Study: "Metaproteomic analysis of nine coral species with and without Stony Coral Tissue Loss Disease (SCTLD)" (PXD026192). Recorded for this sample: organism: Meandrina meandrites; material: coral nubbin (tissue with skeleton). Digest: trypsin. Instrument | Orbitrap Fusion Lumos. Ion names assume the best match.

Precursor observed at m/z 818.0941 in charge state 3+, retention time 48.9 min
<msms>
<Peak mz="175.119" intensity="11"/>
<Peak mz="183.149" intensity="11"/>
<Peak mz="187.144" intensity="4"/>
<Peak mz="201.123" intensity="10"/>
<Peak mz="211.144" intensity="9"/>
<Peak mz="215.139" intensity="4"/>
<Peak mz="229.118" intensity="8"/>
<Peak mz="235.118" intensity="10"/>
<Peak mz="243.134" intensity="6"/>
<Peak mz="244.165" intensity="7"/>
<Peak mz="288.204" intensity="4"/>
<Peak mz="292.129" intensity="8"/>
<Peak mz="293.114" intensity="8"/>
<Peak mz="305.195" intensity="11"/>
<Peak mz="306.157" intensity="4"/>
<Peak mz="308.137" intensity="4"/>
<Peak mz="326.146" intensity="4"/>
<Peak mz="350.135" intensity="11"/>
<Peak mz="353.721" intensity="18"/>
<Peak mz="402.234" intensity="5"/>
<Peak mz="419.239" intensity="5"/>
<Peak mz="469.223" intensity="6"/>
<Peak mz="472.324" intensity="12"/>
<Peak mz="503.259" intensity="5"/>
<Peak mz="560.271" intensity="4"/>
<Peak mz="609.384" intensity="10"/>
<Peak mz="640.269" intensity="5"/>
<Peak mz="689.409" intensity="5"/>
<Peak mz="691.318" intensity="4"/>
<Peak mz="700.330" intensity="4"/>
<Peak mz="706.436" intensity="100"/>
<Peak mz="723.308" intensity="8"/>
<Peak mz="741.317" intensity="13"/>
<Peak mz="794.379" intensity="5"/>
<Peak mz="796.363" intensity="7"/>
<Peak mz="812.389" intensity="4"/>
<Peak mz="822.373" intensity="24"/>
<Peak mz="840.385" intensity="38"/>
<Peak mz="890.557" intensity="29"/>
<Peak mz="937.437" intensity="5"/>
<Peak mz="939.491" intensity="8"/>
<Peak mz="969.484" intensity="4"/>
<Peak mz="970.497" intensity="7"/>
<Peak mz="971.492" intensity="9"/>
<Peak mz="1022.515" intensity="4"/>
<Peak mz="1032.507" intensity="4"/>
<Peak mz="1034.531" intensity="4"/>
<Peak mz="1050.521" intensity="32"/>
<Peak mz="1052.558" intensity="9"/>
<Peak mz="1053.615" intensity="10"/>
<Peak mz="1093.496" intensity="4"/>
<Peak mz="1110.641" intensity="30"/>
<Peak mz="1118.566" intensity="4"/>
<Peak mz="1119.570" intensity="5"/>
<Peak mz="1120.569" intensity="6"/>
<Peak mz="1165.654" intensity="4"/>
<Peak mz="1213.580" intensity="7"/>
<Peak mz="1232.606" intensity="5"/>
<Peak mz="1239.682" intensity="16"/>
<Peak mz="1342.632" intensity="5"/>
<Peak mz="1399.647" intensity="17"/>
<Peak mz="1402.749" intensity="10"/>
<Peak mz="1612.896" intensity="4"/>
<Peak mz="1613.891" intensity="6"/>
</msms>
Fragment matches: y1 = 175.119 | y2 = 288.204 | y4 = 472.324 | y5 = 609.384 | y5²⁺ = 305.195 | y6 = 706.436 | y6²⁺ = 353.721 | y8 = 890.557 | y9 = 1053.615 | y10 = 1110.641 | y11 = 1239.682 | y12 = 1402.749 | y14 = 1612.896 | b7 = 640.269 | b8 = 741.317 | b9 = 840.385 | b10 = 937.437 | b10²⁺ = 469.223 | b11 = 1050.521 | b12 = 1213.580 | b13 = 1342.632 | b14 = 1399.647 | b14²⁺ = 700.330 | y6-NH3 = 689.409 | b8-H2O = 723.308 | b9-H2O = 822.373 | b11-H2O = 1032.507 | b14-H2O²⁺ = 691.318 | a9 = 812.389 | internal PI-CO = 183.149 | internal TV = 201.123 | internal PI = 211.144 | internal PH = 235.118 | internal GYA = 292.129 | internal YE = 293.114 | internal PHA = 306.157 | internal SHT-H2O = 308.137 | internal SHT = 326.146 | internal YEG = 350.135 | internal ALPH = 419.239 | internal PIYEG = 560.271 | y14 13C = 1613.891
What it could be:
* SGDGVSHTVPIYEGYALPHAILR 50%
* SGDGVSHTVPIYEGYALPHAIIR 50%